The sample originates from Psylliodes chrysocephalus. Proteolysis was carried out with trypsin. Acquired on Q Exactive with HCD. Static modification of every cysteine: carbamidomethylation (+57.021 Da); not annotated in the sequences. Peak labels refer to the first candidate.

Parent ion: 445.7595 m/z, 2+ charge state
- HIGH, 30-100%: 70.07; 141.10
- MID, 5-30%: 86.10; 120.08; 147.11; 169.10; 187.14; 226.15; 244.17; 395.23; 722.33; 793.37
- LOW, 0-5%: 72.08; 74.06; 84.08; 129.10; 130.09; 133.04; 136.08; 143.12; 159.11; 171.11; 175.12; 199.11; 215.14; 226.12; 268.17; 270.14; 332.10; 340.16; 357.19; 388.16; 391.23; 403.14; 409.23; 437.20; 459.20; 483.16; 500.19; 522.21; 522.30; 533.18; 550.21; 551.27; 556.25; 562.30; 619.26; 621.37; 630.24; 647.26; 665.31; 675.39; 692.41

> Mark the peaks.
y1 +R at 175.12, y4 +LSF at 522.30, y5 +V at 621.37, y6 +A at 692.41, y7²⁺ +P at 395.23, b2 +TP at 199.11, b3 +A at 270.14, y6-NH3 at 675.39, a1 at 74.06, a2 at 171.11, internal PA-CO at 141.10, internal PA at 169.10, internal PAV at 268.17, imm. P at 70.07, imm. V at 72.08, imm. L/I at 86.10, imm. F at 120.08

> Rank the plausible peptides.
TPAVLSFR
ID confidence: 0.99